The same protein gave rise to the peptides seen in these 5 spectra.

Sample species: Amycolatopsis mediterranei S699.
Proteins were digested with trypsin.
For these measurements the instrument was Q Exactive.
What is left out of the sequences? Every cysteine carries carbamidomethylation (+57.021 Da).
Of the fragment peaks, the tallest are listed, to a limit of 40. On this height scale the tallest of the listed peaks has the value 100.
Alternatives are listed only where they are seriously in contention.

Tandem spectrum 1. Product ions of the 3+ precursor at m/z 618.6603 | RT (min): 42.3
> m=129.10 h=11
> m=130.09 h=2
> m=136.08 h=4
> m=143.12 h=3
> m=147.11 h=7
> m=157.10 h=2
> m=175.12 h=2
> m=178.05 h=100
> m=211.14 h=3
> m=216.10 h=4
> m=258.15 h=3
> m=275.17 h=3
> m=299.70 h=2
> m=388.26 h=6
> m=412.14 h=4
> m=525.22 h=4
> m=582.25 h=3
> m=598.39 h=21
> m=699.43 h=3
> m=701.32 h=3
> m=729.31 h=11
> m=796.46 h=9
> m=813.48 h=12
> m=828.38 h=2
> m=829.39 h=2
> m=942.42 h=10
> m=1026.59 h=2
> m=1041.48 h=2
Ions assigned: 129.10 is y1-H2O, 130.09 is y1-NH3, 147.11 is y1, 157.10 is int(VG), 211.14 is int(PL), 216.10 is int(NT), 258.15 is y2-NH3, 275.17 is y2, 299.70 is y5^2, 388.26 is y3, 412.14 is b3, 525.22 is b4, 582.25 is b5, 598.39 is y5, 699.43 is y6, 701.32 is a6, 729.31 is b6, 796.46 is y7-NH3, 813.48 is y7, 828.38 is b7, 829.39 is b7+i, 942.42 is b9, 1026.59 is y10, 1041.48 is b10
Best hit: NCHIGFVGGVNTPLIQK
Est. probability: 99%
Other contenders: none in contention

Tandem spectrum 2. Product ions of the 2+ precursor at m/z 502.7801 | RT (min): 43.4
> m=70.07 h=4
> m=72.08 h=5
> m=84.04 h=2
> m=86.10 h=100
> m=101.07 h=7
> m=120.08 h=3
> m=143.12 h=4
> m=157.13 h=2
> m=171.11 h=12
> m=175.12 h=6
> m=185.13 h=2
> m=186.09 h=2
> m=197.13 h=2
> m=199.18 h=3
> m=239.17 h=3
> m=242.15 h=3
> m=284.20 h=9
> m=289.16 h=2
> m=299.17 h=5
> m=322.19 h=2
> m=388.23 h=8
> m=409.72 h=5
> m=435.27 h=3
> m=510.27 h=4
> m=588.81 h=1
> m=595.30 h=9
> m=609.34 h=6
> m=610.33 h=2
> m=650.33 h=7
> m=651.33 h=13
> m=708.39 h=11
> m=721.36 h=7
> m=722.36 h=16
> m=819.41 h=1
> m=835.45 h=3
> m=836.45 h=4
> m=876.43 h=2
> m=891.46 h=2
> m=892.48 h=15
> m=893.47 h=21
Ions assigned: 72.08 is immonium V, 86.10 is immonium L/I, 120.08 is immonium F, 143.12 is a2, 157.13 is int(LA-CO), 171.11 is b2, 175.12 is y1, 185.13 is int(LA), 242.15 is int(GLA), 284.20 is b3, 289.16 is y3, 388.23 is y4, 650.33 is y6, 721.36 is y7, 891.46 is y9
Best hit: IGLAFDVGGR
Est. probability: 99%
Other contenders: none in contention

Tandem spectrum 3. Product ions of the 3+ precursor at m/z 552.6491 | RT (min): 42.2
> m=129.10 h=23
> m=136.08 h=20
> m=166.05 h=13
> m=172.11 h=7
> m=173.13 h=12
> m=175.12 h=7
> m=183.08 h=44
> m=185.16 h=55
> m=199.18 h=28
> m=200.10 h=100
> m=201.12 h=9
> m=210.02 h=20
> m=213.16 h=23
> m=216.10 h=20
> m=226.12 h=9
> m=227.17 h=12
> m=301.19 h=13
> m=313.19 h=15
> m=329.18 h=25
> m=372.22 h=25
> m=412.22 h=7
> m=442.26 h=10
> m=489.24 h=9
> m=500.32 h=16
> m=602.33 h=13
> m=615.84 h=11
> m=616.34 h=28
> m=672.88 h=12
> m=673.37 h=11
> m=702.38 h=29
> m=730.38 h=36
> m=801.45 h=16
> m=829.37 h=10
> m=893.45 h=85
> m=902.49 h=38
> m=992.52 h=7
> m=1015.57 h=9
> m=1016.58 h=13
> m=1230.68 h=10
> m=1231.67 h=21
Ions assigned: 129.10 is y1-H2O, 172.11 is a2, 183.08 is b2-NH3, 200.10 is b2, 216.10 is int(SGA), 313.19 is b3, 329.18 is int(ISGA), 372.22 is y3, 442.26 is int(QIIS), 500.32 is y4, 615.84 is y12^2, 702.38 is y6, 801.45 is y7, 902.49 is y8, 1015.57 is y9, 1230.68 is y12
Best hit: AQIISGAITVSDKPQK
Est. probability: 99%
Other contenders: none in contention

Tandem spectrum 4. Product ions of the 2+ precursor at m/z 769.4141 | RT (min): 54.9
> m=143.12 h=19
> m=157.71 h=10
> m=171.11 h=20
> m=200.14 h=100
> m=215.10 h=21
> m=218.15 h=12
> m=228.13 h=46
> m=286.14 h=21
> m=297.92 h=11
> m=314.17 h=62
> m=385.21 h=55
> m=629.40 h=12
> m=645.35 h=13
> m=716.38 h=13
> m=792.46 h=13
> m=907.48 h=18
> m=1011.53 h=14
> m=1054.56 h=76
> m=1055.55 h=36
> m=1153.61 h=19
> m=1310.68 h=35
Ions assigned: 143.12 is int(VA-CO), 171.11 is int(VA), 200.14 is y2-H2O, 215.10 is b2, 218.15 is y2, 286.14 is int(DVA), 314.17 is b3, 385.21 is b4, 629.40 is y6, 792.46 is y7, 907.48 is y8, 1054.56 is y9, 1153.61 is y10
Best hit: VDVAVFDYIQAVAK
Est. probability: 99%
Other contenders: none in contention

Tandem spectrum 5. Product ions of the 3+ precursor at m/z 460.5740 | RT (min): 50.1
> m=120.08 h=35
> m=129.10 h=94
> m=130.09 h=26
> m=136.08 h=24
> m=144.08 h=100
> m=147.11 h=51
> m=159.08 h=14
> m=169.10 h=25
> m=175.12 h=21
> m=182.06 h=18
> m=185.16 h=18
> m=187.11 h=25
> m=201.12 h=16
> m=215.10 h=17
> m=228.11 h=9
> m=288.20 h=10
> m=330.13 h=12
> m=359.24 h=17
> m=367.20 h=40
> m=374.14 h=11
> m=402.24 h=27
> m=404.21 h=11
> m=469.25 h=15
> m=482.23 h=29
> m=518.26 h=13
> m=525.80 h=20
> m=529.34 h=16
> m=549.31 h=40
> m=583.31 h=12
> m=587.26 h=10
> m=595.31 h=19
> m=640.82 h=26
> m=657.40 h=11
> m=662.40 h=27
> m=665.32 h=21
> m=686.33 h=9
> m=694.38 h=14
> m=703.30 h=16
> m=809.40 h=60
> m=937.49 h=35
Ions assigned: 129.10 is y1-H2O, 130.09 is y1-NH3, 136.08 is immonium Y, 147.11 is y1, 187.11 is a2, 215.10 is b2, 330.13 is b3, 367.20 is y3, 469.25 is y8^2, 482.23 is y4, 525.80 is y9^2, 583.31 is y10^2, 595.31 is y5, 640.82 is y11^2, 686.33 is b6, 694.38 is y6, 809.40 is y7, 937.49 is y8
Best hit: VDDIKDVLDGYK
Est. probability: 99%
Other contenders: none in contention

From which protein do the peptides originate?
ABC transporter substrate-binding protein (RAM_04365, A0A9R0NRM1).

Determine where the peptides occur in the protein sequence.
IGLAFDVGGR (72-81), NCHIGFVGGVNTPLIQK (195-211), VDVAVFDYIQAVAK (314-327), VDDIKDVLDGYK (353-364), AQIISGAITVSDKPQK (365-380).

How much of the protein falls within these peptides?
A total of 69 of 380 residues (18%).